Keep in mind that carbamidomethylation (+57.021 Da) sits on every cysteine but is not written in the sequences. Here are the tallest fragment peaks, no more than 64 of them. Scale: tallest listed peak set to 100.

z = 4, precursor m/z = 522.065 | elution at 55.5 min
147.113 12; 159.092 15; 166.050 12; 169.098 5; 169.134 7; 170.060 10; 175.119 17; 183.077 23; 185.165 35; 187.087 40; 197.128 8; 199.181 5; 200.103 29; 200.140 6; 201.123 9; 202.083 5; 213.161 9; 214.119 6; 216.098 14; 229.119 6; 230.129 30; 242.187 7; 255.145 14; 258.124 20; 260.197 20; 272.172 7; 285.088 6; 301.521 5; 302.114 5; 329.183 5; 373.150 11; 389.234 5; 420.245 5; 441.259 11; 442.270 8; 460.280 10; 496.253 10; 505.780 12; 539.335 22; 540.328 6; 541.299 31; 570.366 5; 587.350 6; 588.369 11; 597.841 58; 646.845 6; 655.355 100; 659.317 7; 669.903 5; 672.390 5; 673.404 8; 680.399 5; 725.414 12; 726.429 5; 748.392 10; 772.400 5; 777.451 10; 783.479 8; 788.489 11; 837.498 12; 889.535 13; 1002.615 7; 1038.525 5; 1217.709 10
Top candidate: AQLVNTLKSQLTSLKAELK
Estimated probability: 99%
Modified residues: none; Elemental formula: C92H165N25O29; Share of listed intensity explained: 23%; Backbone bonds with an ion: 12 of 18; Observed mass: 2084.231 Da
Interpreted peaks: 147.113 [y1 +K]; 260.197 [y2 +L]; 389.234 [y3 +E]; 460.280 [y4 +A]; 588.369 [y5 +K]; 788.489 [y7 +SL]; 889.535 [y8 +T]; 1002.615 [y9 +L]; 1217.709 [y11 +SQ]; 673.404 [y12++ +K]; 837.498 [y15++ +NTL]; 200.103 [b2 +AQ]; 242.187 [y2-H2O]; 442.270 [y4-H2O]; 570.366 [y5-H2O]; 183.077 [b2-NH3]; 329.183 [internal-NTL]

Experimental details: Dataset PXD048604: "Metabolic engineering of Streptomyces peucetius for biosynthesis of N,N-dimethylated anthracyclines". Sample: Streptomyces peucetius subsp. caesius. Protease used: trypsin. Acquisition details: instrument Q Exactive HF, fragmentation HCD.